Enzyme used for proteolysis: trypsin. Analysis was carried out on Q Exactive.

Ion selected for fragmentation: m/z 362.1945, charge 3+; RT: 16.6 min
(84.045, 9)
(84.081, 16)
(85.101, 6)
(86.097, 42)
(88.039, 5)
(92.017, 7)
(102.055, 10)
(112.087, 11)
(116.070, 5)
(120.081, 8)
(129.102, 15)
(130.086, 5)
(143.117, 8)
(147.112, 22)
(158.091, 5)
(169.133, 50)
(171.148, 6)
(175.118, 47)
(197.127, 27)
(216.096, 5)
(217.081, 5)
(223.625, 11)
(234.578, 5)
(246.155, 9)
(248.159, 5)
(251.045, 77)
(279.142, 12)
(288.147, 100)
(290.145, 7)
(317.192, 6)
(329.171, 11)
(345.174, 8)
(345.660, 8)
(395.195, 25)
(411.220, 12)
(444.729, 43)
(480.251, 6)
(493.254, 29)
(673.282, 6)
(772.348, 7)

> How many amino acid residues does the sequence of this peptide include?
The peptide has 9 residues.

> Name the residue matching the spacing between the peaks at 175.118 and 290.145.
Gap of 115.027 observed, consistent with residue mass 115.027 for aspartate (D).

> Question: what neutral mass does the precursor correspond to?
Neutral mass: 1083.562 Da; formula: (m/z − 1.00728) × 3.

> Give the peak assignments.
175.12 y1 | 290.15 y2 | 223.63 y3^2+ | 288.15 y4^2+ | 345.66 y5^2+ | 395.20 y6^2+ | 444.73 y7^2+ | 493.25 y8^2+ | 329.17 y8^3+ | 197.13 b2 | 158.09 y1-NH3 | 279.14 y4-H2O^2+ | 673.28 y5-NH3 | 772.35 y6-NH3 | 169.13 a2 | 411.22 internal PVVD | 84.05 imm E-H2O | 88.04 imm D | 102.06 imm E | 112.09 imm R-NH3

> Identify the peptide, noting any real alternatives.
VPVVDERDR
Assignment confidence: 0.99
Not ruled out: none found